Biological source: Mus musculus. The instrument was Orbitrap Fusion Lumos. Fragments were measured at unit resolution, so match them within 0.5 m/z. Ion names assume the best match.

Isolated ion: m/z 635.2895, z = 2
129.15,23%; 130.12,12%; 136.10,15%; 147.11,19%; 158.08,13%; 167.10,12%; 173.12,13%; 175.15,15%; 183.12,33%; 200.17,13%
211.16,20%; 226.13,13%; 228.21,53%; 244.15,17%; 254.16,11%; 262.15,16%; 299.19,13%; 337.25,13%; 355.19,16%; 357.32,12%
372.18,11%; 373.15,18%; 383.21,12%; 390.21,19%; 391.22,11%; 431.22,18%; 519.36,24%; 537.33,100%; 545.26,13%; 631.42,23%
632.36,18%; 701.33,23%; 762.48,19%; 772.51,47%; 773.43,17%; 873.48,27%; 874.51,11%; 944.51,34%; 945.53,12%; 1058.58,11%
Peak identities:
147.11 y1 +K
262.15 y2 +D
390.21 y3 +Q
519.36 y4 +E
632.36 y5 +L
228.21 b2 +LN
299.19 b3 +A
129.15 y1-H2O
244.15 y2-H2O
373.15 y3-NH3
701.33 y6-H3PO4
772.51 y7-H3PO4
873.48 y8-H3PO4
944.51 y9-H3PO4
1058.58 y10-H3PO4
211.16 b2-NH3
383.21 b4-NH3
200.17 a2
372.18 y3-H2O or a4
773.43 y7-H3PO4 isotope
874.51 y8-H3PO4 isotope
945.53 y9-H3PO4 isotope
Putative peptide: LNATAS[Phospho]LEQDK
Probability: 0.95
Alternative assignments: none in contention
PTMs: phosphorylation on S6 | Molecular formula: C49H85N14O23P | Mass error: -0.4 ppm | Intensity explained: 56% | Bonds covered: 7 of 10 | Protein match: Wolframin (Wfs1, P56695) | Organism: Mus musculus | Neutral mass: 1268.564 Da